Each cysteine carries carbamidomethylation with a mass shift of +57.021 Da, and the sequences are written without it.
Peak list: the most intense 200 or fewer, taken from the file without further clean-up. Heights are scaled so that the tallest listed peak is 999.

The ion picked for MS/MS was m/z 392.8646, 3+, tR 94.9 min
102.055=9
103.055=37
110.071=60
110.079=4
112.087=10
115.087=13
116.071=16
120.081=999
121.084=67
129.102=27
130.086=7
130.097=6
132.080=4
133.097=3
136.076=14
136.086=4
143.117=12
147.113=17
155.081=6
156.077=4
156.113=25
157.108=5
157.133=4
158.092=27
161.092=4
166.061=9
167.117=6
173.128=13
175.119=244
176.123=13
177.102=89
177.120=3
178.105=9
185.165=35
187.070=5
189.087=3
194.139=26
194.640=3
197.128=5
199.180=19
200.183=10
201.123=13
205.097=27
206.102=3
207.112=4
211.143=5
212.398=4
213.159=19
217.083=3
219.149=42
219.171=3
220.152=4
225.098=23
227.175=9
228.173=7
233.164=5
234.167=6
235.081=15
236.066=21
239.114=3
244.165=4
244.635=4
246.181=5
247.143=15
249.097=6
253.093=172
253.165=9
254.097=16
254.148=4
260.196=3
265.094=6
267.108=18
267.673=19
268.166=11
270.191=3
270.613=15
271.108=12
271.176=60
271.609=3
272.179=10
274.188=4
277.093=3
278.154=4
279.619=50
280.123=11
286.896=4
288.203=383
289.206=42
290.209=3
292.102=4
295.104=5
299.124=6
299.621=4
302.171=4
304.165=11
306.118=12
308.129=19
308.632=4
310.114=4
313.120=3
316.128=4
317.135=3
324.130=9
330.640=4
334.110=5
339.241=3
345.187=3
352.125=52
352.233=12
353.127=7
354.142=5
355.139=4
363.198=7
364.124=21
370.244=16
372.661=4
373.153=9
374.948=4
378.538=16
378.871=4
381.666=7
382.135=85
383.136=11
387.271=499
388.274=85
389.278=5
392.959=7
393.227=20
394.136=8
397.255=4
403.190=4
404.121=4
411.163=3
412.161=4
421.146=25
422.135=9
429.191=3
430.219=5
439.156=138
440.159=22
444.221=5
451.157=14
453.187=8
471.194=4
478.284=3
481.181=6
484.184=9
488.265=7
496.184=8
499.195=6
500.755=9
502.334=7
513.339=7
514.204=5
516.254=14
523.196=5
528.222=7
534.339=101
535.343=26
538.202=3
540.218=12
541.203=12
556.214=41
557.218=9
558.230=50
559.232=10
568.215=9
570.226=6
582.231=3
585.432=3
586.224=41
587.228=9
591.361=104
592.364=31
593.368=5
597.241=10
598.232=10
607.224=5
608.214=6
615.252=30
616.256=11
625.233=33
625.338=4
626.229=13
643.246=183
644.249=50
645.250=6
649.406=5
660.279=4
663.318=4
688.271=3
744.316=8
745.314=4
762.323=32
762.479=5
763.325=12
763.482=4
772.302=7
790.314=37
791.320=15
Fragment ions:
mz,ion
102.055,imm E
110.071,imm H
112.087,imm R-NH3
120.081,imm F
121.084,imm F iso1
157.108,y1-H2O
158.092,y1-NH3
175.119,y1
176.123,y1 iso1
177.102,int. GF-CO
178.105,int. GF-CO iso1
185.165,int. VL-CO
187.070,int. EG
194.139,y3(2+)
194.640,y3(2+) iso1
205.097,int. GF
206.102,int. GF iso1
213.159,int. VL
219.149,int. FV-CO
220.152,int. FV-CO iso1
225.098,a2
235.081,b2-H2O
239.114,int. HE-CO
247.143,int. FV
249.097,int. HE-H2O
253.093,b2
254.097,b2 iso1
267.108,int. HE
267.673,y4(2+)
270.191,y2-H2O
271.176,y2-NH3
272.179,y2-NH3 iso1
288.203,y2
289.206,y2 iso1
290.209,y2 iso2
304.165,int. GFV
306.118,int. HEG-H2O
313.120,b6-H2O(2+)
324.130,int. HEG
354.142,a3
364.124,b3-H2O
370.244,y3-NH3
382.135,b3
383.136,b3 iso1
387.271,y3
388.274,y3 iso1
389.278,y3 iso2
411.163,a4
421.146,b4-H2O
439.156,b4
440.159,b4 iso1
471.194,int. HEGF
534.339,y4
535.343,y4 iso1
558.230,a5
559.232,a5 iso1
568.215,b5-H2O
586.224,b5
587.228,b5 iso1
591.361,y5
592.364,y5 iso1
593.368,y5 iso2
615.252,a6
616.256,a6 iso1
625.233,b6-H2O
643.246,b6
644.249,b6 iso1
645.250,b6 iso2
762.323,a7
763.325,a7 iso1
772.302,b7-H2O
790.314,b7
791.320,b7 iso1
Proposed peptide: DHEGFGFVLR - secure, 99%
Mods: none; Formula: C54H77N15O15; Calculated monoisotopic mass: 1175.5724 Da; Mass error: -0.3 ppm; Matched intensity: 80%; Bond coverage: 8 of 9; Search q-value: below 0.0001; From protein: SH3 and multiple ankyrin repeat domains protein 3 (Shank3, Q4ACU6); Species: Mus musculus; Observed mass: 1175.572 Da; Residues the ladder does not order: D1-H2

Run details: The sample under study is from Mus musculus. Recorded for this sample: genotype: wild type; material: lung; extract: integral membrane fraction (carbonate-extracted); time: adult. Proteins were proteolysed with trypsin.